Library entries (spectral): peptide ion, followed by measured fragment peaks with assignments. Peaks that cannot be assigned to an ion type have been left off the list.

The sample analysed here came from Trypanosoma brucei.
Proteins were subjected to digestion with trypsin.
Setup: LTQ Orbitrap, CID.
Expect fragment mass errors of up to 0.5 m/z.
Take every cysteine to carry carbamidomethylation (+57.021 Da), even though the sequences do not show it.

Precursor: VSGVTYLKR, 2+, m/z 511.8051
175.3:6 y1
244.1:5 b3
303.4:6 y2
315.3:14 a4
340.9:5 y5++
416.3:9 y3
418.9:51 y7++
462.6:100 y8++
503.0:89 prec-H2O++
579.4:24 y4
680.4:46 y5
681.5:19 y5 isotope
702.4:7 b7-H2O
779.6:5 y6
836.6:18 y7
837.6:10 y7 isotope
923.6:7 y8
Estimated probability: 99%

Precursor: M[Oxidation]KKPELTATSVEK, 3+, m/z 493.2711
276.2:24 y2 or b2
458.5:42 b8++
462.3:60 y4
563.4:100 y5
564.3:39 y5 isotope
602.0:47 y11++ or b11++
634.4:67 y6
735.5:100 y7
736.5:24 y7 isotope
Estimated probability: 99%

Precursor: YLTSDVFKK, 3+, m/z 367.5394
249.2:13 a2
261.1:8 y4++
277.1:10 b2
412.9:100 y7++
422.4:3 y3
469.4:10 y8++
Estimated probability: 98%